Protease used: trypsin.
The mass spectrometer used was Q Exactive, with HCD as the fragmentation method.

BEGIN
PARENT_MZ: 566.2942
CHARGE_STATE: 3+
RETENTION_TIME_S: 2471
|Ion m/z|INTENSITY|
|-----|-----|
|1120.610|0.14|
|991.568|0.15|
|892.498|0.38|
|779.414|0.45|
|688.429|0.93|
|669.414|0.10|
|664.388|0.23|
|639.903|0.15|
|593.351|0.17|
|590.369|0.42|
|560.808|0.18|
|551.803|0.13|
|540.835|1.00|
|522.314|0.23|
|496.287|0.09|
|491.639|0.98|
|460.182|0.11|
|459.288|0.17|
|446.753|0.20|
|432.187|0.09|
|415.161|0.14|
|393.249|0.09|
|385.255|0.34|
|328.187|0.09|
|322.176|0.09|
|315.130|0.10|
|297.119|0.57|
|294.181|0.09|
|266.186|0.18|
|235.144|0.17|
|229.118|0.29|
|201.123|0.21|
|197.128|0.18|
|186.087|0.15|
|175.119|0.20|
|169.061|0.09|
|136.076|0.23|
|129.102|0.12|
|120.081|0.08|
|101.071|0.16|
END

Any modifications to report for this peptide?
Negative.

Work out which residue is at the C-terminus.
R = arginine.

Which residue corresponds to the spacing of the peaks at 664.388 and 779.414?
The observed gap, 115.026, agrees with the residue mass of aspartate (D), 115.027.

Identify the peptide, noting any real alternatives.
EGQYVEVLDAAHPLR [high, 99%]

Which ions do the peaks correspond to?
y1 175.119, y3 385.255, y4 522.314, y5 593.351, y6 664.388, y7 779.414, y8 892.498, y8++ 446.753, y9 991.568, y9++ 496.287, y10 1120.610, y10++ 560.808, b3 315.130, y10-H2O++ 551.803, b2-H2O 169.061, b3-H2O 297.119, b4-H2O 460.182, internal-GQ 186.087, internal-VE-CO 201.123, internal-VE 229.118, internal-VEV 328.187, immonium Q 101.071, immonium Y 136.076

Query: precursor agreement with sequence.
The computed m/z is 566.2933; the error is therefore +1.6 ppm.

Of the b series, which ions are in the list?
b3.

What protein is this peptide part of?
Obscurin (OBSCN, Q5VST9), residues 5625 to 5639.